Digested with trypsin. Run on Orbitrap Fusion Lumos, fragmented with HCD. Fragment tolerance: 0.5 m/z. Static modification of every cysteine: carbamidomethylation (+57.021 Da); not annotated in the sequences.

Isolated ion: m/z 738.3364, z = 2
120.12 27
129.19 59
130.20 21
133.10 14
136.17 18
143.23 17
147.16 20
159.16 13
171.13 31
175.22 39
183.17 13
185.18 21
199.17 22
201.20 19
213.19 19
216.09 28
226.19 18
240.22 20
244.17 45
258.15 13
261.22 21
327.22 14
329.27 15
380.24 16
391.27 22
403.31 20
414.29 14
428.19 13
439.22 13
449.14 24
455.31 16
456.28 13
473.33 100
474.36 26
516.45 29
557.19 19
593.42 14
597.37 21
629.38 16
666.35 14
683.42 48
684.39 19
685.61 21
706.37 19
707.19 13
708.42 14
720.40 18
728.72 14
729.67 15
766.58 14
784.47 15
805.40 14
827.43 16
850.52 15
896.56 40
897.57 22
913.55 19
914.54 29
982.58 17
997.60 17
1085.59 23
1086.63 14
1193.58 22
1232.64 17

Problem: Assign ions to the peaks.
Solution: 120.12 = immonium F, 129.19 = y1-H2O, 147.16 = y1, 216.09 = a2, 226.19 = b2-H2O, 244.17 = b2, 261.22 = y3, 391.27 = b3, 455.31 = y5-H2O, 473.33 = y5, 474.36 = y5 isotope, 683.42 = y7, 684.39 = y7 isotope, 729.67 = p-H2O 2+, 784.47 = y8, 913.55 = y9, 1085.59 = y11, 1086.63 = y11 isotope, 1232.64 = y12

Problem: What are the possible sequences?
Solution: NEFGDETPIPDGGK
Match confidence: 99%
Other candidates: n/a

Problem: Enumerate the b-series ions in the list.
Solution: b2 and b3.

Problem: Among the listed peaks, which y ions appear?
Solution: y1, y3, y5, y7, y8, y9, y11 and y12.

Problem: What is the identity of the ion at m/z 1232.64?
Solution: m/z 1232.64 is assigned as y12, that is, the last 12 residues (FGDETPIPDGGK), charge 1+.